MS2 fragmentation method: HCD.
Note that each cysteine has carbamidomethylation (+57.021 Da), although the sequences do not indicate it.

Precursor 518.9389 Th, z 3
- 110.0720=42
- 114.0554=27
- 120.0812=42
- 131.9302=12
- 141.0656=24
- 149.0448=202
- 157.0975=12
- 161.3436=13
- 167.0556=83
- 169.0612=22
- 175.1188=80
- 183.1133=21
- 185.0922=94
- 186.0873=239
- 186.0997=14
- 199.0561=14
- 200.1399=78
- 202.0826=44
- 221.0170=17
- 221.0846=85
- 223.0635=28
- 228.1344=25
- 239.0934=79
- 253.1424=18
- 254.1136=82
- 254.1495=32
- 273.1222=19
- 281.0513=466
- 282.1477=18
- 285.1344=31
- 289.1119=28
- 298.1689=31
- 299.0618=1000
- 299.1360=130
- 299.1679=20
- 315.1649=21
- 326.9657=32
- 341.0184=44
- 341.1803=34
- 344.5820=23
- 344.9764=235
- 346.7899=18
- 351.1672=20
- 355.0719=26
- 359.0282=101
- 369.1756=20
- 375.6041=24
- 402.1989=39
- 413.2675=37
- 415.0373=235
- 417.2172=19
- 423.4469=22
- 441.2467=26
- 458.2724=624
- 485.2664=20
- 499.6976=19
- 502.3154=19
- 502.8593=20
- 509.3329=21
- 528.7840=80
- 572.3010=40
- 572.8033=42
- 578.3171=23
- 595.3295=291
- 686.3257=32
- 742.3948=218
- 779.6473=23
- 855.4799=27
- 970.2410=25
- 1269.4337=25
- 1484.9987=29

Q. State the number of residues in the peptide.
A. A total of 14 residues.

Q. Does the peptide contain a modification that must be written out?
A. Reportable modification: yes; acetylation on the N-terminus.

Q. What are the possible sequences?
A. [Acetyl]-AANLSSNLFHPSVR
Certainty: 0.99

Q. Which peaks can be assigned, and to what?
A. 175.1188 (y1); 458.2724 (y4); 595.3295 (y5); 298.1689 (y5++); 742.3948 (y6); 855.4799 (y7); 485.2664 (y8++); 528.7840 (y9++); 572.3010 (y10++); 114.0554 (b1); 185.0922 (b2); 299.1360 (b3); 441.2467 (y4-NH3); 157.0975 (a2); 289.1119 (internal SSN); 315.1649 (internal NLS); 402.1989 (internal NLSS); 110.0720 (immonium H); 120.0812 (immonium F); 572.8033 (y10++ 13C)

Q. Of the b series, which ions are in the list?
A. b1, b2 and b3.